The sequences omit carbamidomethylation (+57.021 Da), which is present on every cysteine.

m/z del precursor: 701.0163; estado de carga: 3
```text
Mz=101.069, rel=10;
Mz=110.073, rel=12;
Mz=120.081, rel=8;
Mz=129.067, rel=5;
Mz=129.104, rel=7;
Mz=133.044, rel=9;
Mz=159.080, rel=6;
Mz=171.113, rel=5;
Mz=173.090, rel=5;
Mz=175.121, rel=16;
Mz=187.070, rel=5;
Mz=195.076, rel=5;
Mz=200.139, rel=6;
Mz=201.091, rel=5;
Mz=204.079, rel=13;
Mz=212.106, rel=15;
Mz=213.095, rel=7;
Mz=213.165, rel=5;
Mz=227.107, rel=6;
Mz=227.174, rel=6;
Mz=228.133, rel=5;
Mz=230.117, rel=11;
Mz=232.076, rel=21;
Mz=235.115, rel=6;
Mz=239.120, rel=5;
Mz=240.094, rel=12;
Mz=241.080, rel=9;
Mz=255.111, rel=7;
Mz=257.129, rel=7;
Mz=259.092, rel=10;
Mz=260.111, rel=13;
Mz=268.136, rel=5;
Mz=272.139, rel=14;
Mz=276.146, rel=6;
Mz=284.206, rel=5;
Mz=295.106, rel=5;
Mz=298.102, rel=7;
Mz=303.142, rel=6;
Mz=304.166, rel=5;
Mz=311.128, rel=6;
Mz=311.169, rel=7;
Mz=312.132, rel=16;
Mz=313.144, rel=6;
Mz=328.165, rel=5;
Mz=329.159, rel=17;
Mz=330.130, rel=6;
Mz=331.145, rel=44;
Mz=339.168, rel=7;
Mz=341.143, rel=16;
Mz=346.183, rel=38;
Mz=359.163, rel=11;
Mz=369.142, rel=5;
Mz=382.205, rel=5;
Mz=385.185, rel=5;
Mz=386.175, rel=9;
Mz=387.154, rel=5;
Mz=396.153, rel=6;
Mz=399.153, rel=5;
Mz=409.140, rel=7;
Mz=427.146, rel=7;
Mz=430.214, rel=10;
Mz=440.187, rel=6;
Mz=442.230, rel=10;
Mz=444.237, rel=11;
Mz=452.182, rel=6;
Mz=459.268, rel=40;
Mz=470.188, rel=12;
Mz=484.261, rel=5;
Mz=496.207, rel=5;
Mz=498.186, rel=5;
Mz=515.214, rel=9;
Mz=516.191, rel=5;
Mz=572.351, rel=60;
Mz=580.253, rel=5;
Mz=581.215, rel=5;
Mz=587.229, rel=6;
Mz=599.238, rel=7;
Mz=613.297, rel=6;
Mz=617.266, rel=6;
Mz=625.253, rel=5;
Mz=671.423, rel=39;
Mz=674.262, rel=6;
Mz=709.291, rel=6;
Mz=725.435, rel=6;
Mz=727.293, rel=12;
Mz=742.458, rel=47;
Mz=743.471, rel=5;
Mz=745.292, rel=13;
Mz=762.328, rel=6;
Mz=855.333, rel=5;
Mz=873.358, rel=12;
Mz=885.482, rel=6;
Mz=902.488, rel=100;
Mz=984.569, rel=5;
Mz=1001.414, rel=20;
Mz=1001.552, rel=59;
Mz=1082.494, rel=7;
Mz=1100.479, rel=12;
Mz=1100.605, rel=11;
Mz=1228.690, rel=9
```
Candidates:
1. GTAEEEGAQQVVCAVLLGNR, probability 0.99
Mods: only the fixed ones; Formula: C86H145N27O32S; Calculated mass: 2100.0270 Da; Mass error: +0.0 ppm; Share of listed intensity explained: 68%; Backbone bonds with an ion: 14 of 19; From protein: Intercellular adhesion molecule 1 (ICAM1, U3KPG6)
Identified fragments:
* 129.067 = int GA
* 133.044 = imm C(cam)
* 171.113 = int AV
* 173.090 = int TA
* 175.121 = y1
* 187.070 = int EG
* 200.139 = int QV-CO
* 204.079 = int CA-CO
* 212.106 = b3-H2O
* 227.174 = int LL
* 228.133 = int QV
* 230.117 = b3
* 232.076 = int CA
* 241.080 = int EE-H2O
* 259.092 = int EE
* 272.139 = y2-NH3
* 329.159 = y3-NH3
* 330.130 = int AEE
* 331.145 = int VCA
* 341.143 = b4-H2O
* 346.183 = y3
* 359.163 = b4
* 385.185 = int GAQQ
* 387.154 = int EEGA
* 430.214 = int VVCA
* 459.268 = y4
* 470.188 = b5-H2O
* 572.351 = y5
* 599.238 = b6-H2O
* 671.423 = y6
* 674.262 = b7
* 725.435 = y7-NH3
* 727.293 = b8-H2O
* 742.458 = y7
* 745.292 = b8
* 855.333 = b9-H2O
* 873.358 = b9
* 902.488 = y8
* 1001.414 = b10
* 1001.552 = y9
* 1082.494 = b11-H2O
* 1100.479 = b11
* 1100.605 = y10
* 1228.690 = y11

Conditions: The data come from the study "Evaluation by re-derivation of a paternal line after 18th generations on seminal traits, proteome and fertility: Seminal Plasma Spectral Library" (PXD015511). This sample is of Oryctolagus cuniculus origin. Experimental condition: strain: paternal line R; material: seminal plasma; extract: 1D SDS-PAGE gel slices, in-gel trypsin digest. Digestion protease: trypsin. Instrument for these spectra: TripleTOF 5600.